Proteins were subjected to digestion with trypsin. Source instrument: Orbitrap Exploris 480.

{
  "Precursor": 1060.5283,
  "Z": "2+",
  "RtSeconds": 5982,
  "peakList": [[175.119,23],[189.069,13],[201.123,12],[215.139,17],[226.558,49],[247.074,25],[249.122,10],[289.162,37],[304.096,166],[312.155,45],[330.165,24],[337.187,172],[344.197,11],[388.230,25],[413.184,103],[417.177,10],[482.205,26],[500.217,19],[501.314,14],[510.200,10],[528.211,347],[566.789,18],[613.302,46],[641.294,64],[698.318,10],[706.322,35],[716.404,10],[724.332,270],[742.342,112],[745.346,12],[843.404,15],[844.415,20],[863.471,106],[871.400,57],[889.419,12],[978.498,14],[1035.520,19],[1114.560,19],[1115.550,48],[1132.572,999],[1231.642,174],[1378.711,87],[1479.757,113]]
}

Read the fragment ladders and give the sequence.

A precursor at m/z 1060.5283 with charge 2+ means a neutral mass of 2119.042 Da.

y ions, from the C-terminus, starting at water plus a proton (19.018):
y1 175.119: +156.101 = R
y2 289.162: +114.043 = N
y3 388.230: +99.068 = V
y4 501.314: +113.084 = L/I
y6 716.404: +215.090 = a gap, perhaps N + T, or Q + S
y7 863.471: +147.067 = F
y8 978.498: +115.027 = D
y9 1035.520: +57.022 = G
y10 1132.572: +97.052 = P
y11 1231.642: +99.070 = V
y12 1378.711: +147.069 = F
y13 1479.757: +101.046 = T
Taking the last y ion from MH+ leaves 640.29 = a gap that this step does not resolve

We read the b series from the N-terminus, starting from a proton (1.007):
b(n) 413.184: +412.177 = a gap that this step does not resolve
b(n) 528.211: +115.027 = D
b(n) 641.294: +113.083 = L/I
b(n) 742.342: +101.048 = T
b(n) 889.419: +147.077 = F

What the steps support is [412.177]DLTFVPGDF[215.090]LVNR; they leave the rest open. Mass does not tell L from I, so L stands for either.

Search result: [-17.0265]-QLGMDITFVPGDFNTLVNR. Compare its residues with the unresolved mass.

[-17.0265]-QLGM accounts for the 412.177 gap (calc. 412.178).
NT accounts for the 215.090 gap (calc. 215.091).
Total: 2119.041 Da calculated, 2119.042 Da from the precursor.

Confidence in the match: almost certain, 99%
Peak assignments: 175.119 y1, 289.162 y2, 388.230 y3, 501.314 y4, 716.404 y6, 863.471 y7, 978.498 y8, 1035.520 y9, 1132.572 y10, 566.789 y10(2+), 1231.642 y11, 1378.711 y12, 1479.757 y13, 413.184 b4, 528.211 b5, 641.294 b6, 742.342 b7, 889.419 b8, 1114.560 y10-H2O, 1115.550 y10-NH3, 510.200 b5-H2O, 724.332 b7-H2O, 871.400 b8-H2O, 500.217 a5, 613.302 a6, 189.069 internal GM, 215.139 internal IT, 247.074 internal MD, 249.122 internal TF, 304.096 internal GMD, 312.155 internal DIT-H2O, 330.165 internal DIT, 344.197 internal FVP, 417.177 internal LGMD